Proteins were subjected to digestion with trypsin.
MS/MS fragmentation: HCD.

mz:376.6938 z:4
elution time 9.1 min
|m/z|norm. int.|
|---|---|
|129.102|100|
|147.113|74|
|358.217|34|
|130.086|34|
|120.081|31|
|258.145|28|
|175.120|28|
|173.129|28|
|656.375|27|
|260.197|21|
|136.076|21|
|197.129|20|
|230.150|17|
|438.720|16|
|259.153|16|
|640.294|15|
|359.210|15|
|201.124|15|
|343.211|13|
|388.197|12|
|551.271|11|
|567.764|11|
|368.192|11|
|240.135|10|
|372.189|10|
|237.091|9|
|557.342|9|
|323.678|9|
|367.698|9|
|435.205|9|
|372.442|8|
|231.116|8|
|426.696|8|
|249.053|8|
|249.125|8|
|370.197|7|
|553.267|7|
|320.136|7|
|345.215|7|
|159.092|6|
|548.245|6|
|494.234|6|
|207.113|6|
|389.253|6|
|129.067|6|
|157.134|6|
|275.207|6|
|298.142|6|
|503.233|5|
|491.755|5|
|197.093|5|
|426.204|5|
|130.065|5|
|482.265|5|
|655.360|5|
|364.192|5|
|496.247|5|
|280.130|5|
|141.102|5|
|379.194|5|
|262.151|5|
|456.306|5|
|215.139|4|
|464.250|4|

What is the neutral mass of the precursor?
1502.746 Da; that is (m/z − 1.00728) times 4.

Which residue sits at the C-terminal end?
The residue is arginine (R).

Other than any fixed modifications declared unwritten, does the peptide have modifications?
Nope.

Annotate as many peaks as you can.
y1 +R	175.120
y3++ +WR	259.153
y4++ +E	323.678
y5++ +E	388.197
y6++ +T	438.720
y8++ +EE	567.764
b8++	494.234
y5-H2O++	379.194
b4-NH3	482.265
precursor-H2O++++	372.189
precursor-NH3++++	372.442
imm(W)	159.092

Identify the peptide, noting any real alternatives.
QIKEETEEWRR
Confidence: 99%

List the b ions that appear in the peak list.
b8.

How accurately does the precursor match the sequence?
By calculation the m/z is 376.6942, which means an error of -1.1 ppm.

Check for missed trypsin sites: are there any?
Yes; the enzyme missed 2, after K3 and R10.